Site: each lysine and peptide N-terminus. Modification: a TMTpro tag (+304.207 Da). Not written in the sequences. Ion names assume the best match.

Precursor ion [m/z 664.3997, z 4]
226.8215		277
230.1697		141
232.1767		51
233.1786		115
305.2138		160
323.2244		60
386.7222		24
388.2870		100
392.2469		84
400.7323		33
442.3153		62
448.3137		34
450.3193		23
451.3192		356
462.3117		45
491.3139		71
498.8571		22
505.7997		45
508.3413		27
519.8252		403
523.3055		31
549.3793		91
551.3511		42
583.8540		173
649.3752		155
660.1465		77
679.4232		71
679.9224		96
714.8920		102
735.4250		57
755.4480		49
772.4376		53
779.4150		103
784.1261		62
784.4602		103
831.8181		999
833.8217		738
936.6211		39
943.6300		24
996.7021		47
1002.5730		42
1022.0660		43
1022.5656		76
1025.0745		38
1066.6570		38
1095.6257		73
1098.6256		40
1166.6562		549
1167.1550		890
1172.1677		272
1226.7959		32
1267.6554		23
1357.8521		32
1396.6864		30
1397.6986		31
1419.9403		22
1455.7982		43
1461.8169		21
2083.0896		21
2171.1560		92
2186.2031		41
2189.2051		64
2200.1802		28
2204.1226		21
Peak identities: 451.3192 [y(1) +K], 442.3153 [y(2)++ +K], 996.7021 [y(3) +L], 498.8571 [y(3)++], 549.3793 [y(4)++ +T], 1226.7959 [y(5) +E], 679.4232 [y(6)++ +M], 392.2469 [b(1) +S], 491.3139 [b(2) +V], 462.3117 [b(3)++ +K], 519.8252 [b(4)++ +D], 583.8540 [b(5)++ +Q], 649.3752 [b(6)++ +M], 714.8920 [b(7)++ +M], 779.4150 [b(8)++ +E], 735.4250 [b(11)+++ +TLK], 660.1465 [p-NH3++++], 305.2138 [cleaved tag], 679.9224 [y(6)++ isotope]
Rank 1: SVKDQMMETLKK
Confidence: 99%
Mods: only the fixed ones; Elemental formula: C92[13C]28H208N20[15N]8O32S2; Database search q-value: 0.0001; Protein: Putative phosphate regulon protein (Bd2761, Q6MJL4); Precursor neutral mass: 2653.570 Da; Order not shown by the fragments: none

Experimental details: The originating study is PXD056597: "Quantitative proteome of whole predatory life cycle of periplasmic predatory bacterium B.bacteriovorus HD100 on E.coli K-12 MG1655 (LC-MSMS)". This sample is of Bdellovibrio bacteriovorus HD100 origin. The proteins were cleaved with trypsin. The instrument used was Orbitrap Fusion Lumos.